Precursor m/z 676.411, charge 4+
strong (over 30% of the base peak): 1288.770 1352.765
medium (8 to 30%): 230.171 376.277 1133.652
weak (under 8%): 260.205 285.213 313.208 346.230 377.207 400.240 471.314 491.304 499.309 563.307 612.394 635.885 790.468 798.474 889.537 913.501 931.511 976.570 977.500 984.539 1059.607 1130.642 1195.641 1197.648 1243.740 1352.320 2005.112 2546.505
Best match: [TMT6plex]-K[TMT6plex]QLTEELQNVK[TMT6plex]QEAK[TMT6plex] (60%)
Neutral mass: 2701.615 Da
Peak assignments: 230.171 is cleaved tag, 376.277 is y1

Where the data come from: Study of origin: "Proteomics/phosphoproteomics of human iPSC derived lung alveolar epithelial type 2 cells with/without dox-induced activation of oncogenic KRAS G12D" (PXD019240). The sample was prepared from Homo sapiens. Recorded for this sample: strain: iPSC line with NKX2-1 GFP and SFTPC tdTomato reporters; material: iPSC-derived alveolar epithelial type 2 cells; genotype: doxycycline-inducible KRAS G12D in AAVS1; extract: whole proteome; tmt mix: doxycycline vs vehicle. Digested with trypsin. For these measurements the instrument was Q Exactive HF-X. Note that fragments of known charge are reported as if singly charged.